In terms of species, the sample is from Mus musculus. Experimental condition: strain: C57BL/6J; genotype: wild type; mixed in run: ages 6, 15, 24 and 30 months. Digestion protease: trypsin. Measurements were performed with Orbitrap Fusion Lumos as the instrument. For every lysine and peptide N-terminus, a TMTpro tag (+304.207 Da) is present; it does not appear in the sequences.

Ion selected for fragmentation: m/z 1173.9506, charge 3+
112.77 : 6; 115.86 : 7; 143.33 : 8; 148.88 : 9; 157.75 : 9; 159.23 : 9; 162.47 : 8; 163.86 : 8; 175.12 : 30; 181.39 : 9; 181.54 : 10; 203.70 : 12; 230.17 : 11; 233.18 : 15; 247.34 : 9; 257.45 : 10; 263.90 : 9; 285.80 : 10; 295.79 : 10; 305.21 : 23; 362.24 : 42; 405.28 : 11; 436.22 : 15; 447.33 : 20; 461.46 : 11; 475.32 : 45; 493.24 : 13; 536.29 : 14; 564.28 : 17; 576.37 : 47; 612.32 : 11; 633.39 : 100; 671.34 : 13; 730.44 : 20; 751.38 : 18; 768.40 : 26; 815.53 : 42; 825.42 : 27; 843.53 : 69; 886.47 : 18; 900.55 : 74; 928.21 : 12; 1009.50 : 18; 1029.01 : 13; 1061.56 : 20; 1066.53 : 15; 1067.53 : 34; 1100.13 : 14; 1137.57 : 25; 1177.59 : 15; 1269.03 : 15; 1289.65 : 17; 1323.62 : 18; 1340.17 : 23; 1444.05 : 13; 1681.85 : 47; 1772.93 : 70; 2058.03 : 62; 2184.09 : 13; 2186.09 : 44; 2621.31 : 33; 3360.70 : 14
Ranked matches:
1. GLTGPIGP(+15.99)P(+15.99)GPAGAP(+15.99)GDKGEAGPSGPP(+15.99)GPTGAR (long shot)
2. GLTGPIGPP(+15.99)GP(+15.99)AGAP(+15.99)GDKGEAGPSGPP(+15.99)GPTGAR (long shot)
Localization is not certain.
Precursor neutral mass: 3518.830 Da
Ions assigned (best match): 175.12 (y1) | 671.34 (y7) | 768.40 (y8) | 825.42 (y9) | 1009.50 (y11) | 1066.53 (y12) | 1137.57 (y13) | 1323.62 (y15) | 362.24 (b1) | 475.32 (b2) | 576.37 (b3) | 633.39 (b4) | 730.44 (b5) | 843.53 (b6) | 900.55 (b7) | 751.38 (y8-17) | 447.33 (a2) | 815.53 (a6) | 305.21 (intact tag)